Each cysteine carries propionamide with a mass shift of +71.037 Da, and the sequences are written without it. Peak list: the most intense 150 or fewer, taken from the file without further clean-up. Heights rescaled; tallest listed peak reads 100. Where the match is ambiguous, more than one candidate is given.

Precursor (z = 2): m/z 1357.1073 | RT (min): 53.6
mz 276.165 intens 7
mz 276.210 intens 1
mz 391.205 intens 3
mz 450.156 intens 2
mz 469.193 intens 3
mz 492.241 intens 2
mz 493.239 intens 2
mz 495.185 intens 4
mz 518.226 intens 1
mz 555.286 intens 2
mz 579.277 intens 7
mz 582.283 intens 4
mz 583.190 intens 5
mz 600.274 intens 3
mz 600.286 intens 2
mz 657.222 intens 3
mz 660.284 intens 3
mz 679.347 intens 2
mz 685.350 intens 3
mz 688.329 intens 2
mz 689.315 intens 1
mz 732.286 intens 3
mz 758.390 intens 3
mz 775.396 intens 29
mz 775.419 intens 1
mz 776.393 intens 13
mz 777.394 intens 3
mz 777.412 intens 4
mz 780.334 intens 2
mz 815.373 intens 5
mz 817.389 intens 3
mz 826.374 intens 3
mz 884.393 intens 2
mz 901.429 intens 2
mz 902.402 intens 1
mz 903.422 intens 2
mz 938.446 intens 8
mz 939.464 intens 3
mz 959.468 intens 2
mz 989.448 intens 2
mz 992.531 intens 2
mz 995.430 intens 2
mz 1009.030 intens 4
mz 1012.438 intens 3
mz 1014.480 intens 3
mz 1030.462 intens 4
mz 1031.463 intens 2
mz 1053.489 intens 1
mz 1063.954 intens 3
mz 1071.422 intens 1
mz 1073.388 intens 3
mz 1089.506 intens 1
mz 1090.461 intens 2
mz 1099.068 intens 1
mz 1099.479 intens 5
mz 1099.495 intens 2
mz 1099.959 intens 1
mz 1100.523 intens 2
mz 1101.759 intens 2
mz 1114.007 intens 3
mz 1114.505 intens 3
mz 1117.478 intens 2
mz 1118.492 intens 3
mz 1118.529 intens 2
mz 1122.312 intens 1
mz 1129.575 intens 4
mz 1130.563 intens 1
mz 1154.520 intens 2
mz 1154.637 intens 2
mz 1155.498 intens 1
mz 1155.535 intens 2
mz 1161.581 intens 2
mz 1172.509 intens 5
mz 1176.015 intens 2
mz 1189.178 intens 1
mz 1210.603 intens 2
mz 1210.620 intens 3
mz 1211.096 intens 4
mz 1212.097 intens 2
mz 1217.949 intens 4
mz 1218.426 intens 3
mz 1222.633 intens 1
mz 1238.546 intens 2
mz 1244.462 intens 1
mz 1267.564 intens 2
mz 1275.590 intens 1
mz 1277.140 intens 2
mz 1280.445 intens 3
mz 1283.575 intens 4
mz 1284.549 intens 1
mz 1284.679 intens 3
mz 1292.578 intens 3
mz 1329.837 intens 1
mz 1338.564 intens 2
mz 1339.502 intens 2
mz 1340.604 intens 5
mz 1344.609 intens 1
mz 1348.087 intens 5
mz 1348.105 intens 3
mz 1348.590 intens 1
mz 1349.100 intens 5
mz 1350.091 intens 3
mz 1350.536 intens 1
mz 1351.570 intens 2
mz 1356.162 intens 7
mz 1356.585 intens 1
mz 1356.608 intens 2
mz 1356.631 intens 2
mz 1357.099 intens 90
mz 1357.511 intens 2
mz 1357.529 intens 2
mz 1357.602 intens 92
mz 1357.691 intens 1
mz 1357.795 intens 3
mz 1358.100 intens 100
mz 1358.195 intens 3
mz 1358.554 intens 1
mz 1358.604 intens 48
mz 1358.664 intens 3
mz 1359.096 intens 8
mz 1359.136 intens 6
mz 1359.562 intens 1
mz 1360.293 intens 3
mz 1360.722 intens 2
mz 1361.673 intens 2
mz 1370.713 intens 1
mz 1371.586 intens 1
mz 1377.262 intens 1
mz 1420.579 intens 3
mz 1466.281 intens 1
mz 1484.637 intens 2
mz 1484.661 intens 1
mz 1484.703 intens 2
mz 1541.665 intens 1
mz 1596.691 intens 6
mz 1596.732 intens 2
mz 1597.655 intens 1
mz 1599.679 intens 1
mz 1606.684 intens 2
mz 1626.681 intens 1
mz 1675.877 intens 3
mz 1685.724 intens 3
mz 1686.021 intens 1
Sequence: EIEDLSQSQSPESETDYPVSTDTR, 99%
PTMs: none
Formula: C111H173N29O50
Mass error: +4.2 ppm
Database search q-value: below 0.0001
Protein match: Neurobeachin (NBEA, Q8NFP9)
Order not shown by the fragments: I2-D4, S6-Q7, P11-S13, P18-V19, T21-D22, T23-R24
Interpreted peaks: 276.165 y2+, 492.241 y4+, 579.277 y5+, 775.396 y7+, 938.446 y8+, 1053.489 y9+, 1154.520 y10+, 1283.575 y11+, 1596.691 y14+, 1114.007 y20++, 1292.578 y23++, 600.286 b5+, 815.373 b7+, 902.402 b8+, 1030.462 b9+, 1117.478 b10+, 469.193 b4-H2O+, 582.283 b5-H2O+, 884.393 b8-H2O+, 1012.438 b9-H2O+, 1099.495 b10-H2O+, 1541.665 b14-H2O+, 1089.506 a10+, 1348.105 precursor-H2O++, 1357.099 precursor++, 776.393 y7+ isotope, 777.394 y7+ 2nd isotope, 1031.463 b9+ isotope, 1114.505 y20++ isotope, 1357.602 precursor++ isotope, 1358.100 precursor++ 2nd isotope, 1358.604 precursor++ 3rd isotope

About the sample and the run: organism=Homo sapiens. Recorded for this sample: material: cerebral cortex; clinical group: chronic traumatic encephalopathy; extract: sarkosyl-insoluble fraction. Cleaved with trypsin. Measurements were performed with timsTOF Pro as the instrument.